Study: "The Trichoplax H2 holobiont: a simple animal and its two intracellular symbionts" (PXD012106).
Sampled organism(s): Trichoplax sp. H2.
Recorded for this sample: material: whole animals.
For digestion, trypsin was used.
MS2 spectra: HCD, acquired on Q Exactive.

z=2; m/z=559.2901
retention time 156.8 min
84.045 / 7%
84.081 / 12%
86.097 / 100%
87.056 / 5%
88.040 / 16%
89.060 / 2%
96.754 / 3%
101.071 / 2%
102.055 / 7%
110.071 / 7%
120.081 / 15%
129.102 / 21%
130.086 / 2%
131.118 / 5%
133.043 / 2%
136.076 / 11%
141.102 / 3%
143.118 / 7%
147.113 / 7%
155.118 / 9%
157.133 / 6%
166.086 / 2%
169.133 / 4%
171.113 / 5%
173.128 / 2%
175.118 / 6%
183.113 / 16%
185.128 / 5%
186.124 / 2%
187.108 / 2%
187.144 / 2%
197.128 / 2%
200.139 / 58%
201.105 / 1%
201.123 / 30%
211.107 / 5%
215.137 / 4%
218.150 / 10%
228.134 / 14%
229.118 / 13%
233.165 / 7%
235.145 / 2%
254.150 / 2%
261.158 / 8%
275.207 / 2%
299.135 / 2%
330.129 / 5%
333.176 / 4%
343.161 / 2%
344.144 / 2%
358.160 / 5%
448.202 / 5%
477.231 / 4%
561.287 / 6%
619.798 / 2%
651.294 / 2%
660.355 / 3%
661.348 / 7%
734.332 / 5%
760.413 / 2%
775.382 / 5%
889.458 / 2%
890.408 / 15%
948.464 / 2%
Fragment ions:
- 147.113: y1
- 261.158: y2
- 477.231: y4
- 661.348: y6
- 760.413: y7
- 889.458: y8
- 229.118: b2
- 358.160: b3
- 129.102: y1-H2O
- 130.086: y1-NH3
- 211.107: b2-H2O
- 88.040: a1
- 201.123: a2
- 84.045: imm. E-H2O
- 84.081: imm. K-NH3
- 86.097: imm. L/I
- 87.056: imm. N
- 102.055: imm. E
Peptide: DLEVALTDNK - 0.99
Mods: none
Chemical formula: C47H80N12O19
Theoretical neutral mass: 1116.5663 Da
Intensity explained: 48%
Cleavages seen: 6 of 9
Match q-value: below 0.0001
Protein: hydroxymethylbilane synthase (TRIADDRAFT_56012, B3RTQ8)
Position in protein: 68-77
Observed mass: 1116.566 Da
Residues the ladder does not order: D1-L2, A5-L6, T7-D8
Probable co-eluting peptide: NLDDVIDDAK/2 at m/z 559.27, with y2 218.150, b2 228.134, y3 333.176, b3 343.161, y4 448.202, y5 561.287, y6 660.355, y7 775.382, y8 890.408